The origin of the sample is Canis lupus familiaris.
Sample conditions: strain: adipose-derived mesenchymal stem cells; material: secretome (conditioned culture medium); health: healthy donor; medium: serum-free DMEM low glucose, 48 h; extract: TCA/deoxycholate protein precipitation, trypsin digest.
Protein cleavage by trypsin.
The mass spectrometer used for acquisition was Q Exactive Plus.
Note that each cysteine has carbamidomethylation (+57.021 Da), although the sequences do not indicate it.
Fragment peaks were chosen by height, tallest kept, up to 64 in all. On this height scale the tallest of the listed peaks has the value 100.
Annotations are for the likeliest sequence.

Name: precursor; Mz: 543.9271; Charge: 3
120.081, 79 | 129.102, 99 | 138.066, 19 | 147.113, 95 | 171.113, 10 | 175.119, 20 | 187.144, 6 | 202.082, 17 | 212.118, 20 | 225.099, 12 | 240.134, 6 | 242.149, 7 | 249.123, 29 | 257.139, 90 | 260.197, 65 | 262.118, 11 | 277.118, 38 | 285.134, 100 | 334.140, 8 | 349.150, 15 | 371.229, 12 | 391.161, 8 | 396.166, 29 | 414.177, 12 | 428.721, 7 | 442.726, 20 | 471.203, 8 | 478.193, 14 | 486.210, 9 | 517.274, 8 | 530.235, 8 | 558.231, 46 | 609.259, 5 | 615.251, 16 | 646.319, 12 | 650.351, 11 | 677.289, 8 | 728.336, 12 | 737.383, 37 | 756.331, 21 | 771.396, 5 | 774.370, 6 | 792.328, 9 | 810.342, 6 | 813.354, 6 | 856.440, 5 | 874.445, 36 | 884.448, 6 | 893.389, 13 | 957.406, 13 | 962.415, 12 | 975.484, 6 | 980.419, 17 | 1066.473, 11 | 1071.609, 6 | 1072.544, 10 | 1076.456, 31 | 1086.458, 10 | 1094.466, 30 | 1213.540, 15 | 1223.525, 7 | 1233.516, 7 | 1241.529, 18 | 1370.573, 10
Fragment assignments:
y1	147.113
y2	260.197
y5	650.351
y6	737.383
y7	874.445
y8	975.484
y9	1072.544
b2	285.134
b3	414.177
b4	471.203
b5	558.231
b7	756.331
b8	893.389
b9	980.419
b10	1094.466
b11	1241.529
b12	1370.573
y1-18	129.102
y3-18	371.229
y7-18	856.440
y7-18(2+)	428.721
b3-18	396.166
b9-18	962.415
b10-18	1076.456
b11-18	1223.525
a2	257.139
a5	530.235
a7	728.336
a10	1066.473
a11	1213.540
internal-SN	202.082
internal-HS	225.099
internal-FE-28	249.123
internal-NF	262.118
internal-FE	277.118
internal-FEG	334.140
internal-SNF	349.150
internal-NFE	391.161
internal-SNFE	478.193
internal-HSNF	486.210
imm F	120.081
Rank 1: HFEGSPTHSNFELK, secure
Modifications: none | Formula: C73H104N20O23 | Calculated monoisotopic mass: 1628.7583 Da | Explained intensity: 83% | Bond coverage: 12 of 13 | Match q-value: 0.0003 | Neutral mass: 1628.759 Da